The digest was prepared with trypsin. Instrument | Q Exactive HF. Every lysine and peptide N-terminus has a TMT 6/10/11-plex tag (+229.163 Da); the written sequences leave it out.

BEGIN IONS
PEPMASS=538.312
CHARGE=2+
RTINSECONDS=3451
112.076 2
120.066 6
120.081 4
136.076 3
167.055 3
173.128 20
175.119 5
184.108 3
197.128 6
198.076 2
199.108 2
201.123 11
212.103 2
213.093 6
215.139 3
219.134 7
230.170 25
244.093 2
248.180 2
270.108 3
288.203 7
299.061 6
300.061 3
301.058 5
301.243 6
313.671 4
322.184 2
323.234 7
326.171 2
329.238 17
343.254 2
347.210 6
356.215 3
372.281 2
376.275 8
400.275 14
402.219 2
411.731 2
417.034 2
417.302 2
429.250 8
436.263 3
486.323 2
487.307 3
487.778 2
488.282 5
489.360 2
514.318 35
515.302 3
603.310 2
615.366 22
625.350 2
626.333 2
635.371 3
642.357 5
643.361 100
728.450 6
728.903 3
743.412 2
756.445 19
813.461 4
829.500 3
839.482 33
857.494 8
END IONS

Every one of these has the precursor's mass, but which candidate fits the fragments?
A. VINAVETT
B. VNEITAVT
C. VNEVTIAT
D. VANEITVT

The peptide is VANEITVT (D). The b and y ion matches total 2 for A, 4 for B, 2 for C and 8 for D.

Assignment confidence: 0.99
Ion assignments: {"y1": 120.066, "y2": 219.134, "b1": 329.238, "b2": 400.275, "b3": 514.318, "b4": 643.361, "b5": 756.445, "b6": 857.494, "y2-H2O": 201.123, "b4-H2O": 625.350, "b4-NH3": 626.333, "b6-H2O": 839.482, "a1": 301.243, "a2": 372.281, "a3": 486.323, "a4": 615.366, "a5": 728.450, "a6": 829.500, "IT-H2O internal": 197.128, "IT internal": 215.139, "NE internal": 244.093, "tag ion": 230.170}